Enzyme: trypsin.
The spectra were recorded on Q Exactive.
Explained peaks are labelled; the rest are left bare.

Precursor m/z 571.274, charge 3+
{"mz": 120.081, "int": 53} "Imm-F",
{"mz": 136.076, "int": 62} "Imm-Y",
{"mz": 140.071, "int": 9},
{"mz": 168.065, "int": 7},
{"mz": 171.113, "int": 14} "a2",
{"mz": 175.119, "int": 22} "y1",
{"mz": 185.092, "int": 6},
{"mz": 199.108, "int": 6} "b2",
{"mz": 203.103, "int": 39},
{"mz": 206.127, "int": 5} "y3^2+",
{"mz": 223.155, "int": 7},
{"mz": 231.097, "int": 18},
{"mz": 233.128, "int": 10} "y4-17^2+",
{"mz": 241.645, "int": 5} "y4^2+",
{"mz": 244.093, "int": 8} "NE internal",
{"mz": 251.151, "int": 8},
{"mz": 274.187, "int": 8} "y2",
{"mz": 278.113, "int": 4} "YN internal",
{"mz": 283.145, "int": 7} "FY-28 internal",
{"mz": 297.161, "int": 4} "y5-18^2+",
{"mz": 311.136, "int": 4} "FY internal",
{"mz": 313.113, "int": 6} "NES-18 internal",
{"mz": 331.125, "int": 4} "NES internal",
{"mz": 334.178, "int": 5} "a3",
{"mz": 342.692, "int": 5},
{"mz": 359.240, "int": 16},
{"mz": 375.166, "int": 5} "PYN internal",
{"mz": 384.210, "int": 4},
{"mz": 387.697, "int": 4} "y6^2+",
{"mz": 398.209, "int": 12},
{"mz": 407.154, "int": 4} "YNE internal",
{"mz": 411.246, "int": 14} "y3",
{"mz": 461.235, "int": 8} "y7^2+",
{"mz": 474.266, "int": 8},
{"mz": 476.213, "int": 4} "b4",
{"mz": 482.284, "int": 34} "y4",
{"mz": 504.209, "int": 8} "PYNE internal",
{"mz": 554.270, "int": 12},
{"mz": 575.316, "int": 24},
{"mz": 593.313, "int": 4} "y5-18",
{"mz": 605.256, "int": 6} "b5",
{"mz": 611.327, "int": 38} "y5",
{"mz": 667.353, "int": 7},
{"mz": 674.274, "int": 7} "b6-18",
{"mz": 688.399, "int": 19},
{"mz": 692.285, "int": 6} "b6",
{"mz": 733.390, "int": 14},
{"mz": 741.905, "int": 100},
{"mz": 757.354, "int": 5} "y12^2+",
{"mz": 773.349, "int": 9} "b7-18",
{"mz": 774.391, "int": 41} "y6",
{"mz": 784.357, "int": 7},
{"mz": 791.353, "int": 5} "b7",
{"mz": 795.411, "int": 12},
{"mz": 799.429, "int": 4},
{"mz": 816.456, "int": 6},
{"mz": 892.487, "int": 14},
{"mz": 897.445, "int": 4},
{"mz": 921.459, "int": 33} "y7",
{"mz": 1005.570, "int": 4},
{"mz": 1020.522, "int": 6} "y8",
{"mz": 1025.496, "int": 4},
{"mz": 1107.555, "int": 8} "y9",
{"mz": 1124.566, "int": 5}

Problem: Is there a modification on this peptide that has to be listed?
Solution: Negative.

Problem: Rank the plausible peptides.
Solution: TPYNESVFYEAHVR [99%]
Likely co-fragmented peptide: TEPGRGGEIQITDALR (3+, m/z 571.64): 231.097 is b2 | 359.240 is y3 | 474.266 is y4 | 575.316 is y5 | 688.399 is y6 | 784.357 is b8 | 816.456 is y7 | 897.445 is b9 | 1025.496 is b10